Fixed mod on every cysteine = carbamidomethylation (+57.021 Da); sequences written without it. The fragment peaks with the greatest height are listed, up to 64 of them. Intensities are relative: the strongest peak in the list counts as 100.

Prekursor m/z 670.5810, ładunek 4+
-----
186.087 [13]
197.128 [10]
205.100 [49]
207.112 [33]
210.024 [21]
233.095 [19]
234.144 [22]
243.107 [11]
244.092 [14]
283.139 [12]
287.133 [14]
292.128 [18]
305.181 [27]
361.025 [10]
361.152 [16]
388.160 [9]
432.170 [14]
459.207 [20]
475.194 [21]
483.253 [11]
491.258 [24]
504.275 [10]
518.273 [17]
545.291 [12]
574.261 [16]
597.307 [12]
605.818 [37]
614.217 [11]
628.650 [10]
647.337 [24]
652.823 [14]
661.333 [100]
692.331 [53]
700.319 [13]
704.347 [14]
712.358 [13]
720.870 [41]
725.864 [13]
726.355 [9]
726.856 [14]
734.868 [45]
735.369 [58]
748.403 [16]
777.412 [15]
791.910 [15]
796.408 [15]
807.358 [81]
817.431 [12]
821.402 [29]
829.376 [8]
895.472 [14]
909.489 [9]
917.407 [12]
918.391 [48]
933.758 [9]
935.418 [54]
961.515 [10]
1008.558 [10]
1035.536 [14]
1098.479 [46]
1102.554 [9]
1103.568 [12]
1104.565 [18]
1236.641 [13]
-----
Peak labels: 234.144 y2 +SK, 305.181 y3 +A, 491.258 y4 +W, 692.331 y6 +SN, 807.358 y7 +D, 935.418 y8 +Q, 1098.479 y9 +Y, 233.095 b2 +TM, 361.152 b3 +Q, 475.194 b4 +N, 574.261 b5 +V, 1035.536 b9, 518.273 b9++, 597.307 b11++ +TG, 661.333 b12++ +Q, 734.868 b13++ +F, 917.407 y8-H2O, 918.391 y8-NH3, 459.207 y8-H2O++, 821.402 b7-H2O, 652.823 b12-NH3++, 725.864 b13-H2O++, 726.355 b13-NH3++, 205.100 a2, 186.087 int. GQ, 197.128 int. PV, 243.107 int. QN, 244.092 int. QD, 287.133 int. TGQ, 292.128 int. YQ, 388.160 int. SNW, 483.253 int. PVTGQ, 726.856 b13-NH3++ isotope, 735.369 b13++ isotope
Match: TMQNVKHPVTGQFLYQDSNWASK
Conf.: near certain
PTMs: none
Formula: C119H179N33O36S
Monoisotopic mass: 2678.2911 Da
Precursor error: +1.4 ppm
Explained intensity: 67%
Source protein: Transferrin receptor protein 1 (TFRC, P02786)
Protein's organism: Homo sapiens
Precursor neutral mass: 2678.295 Da
Residues whose order the peaks leave open: T1-M2, K6-V9, T10-G11, S18-N19, S22-K23

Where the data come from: Organism(s): Homo sapiens. Sample conditions: strain: MDA-MB-231; material: conditioned medium (secretome); method: SILAC, Q Exactive. The protease here was trypsin. Fragmentation by HCD.